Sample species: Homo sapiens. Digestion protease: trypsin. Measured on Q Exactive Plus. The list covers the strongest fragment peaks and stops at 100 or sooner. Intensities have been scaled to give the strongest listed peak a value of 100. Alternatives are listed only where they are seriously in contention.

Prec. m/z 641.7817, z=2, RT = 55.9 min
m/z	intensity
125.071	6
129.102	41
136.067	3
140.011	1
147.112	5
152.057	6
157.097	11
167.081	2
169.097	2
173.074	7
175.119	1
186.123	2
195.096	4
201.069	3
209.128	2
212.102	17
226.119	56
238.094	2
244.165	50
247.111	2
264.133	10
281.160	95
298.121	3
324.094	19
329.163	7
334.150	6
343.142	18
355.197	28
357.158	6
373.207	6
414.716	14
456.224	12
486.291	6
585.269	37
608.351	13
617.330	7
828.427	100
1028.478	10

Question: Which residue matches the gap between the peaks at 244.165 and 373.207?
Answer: A difference of 129.042 is observed; it matches glutamate (E), residue mass 129.043.

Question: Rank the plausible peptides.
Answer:
  GVS(ph)MPNMLEPK: confident, 99%

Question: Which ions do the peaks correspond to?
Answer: y7 828.43, b3-H3PO4 226.12, y2 244.17, a2 129.10, int(PNMLE) 585.27, y3-H2O 355.20, b3 324.09, int(MPN) 343.14, int(PN) 212.10, y7^2 414.72, int(PNML) 456.22, b2 157.10, y5 617.33, y3 373.21, b4-H3PO4 357.16, y4 486.29, y1 147.11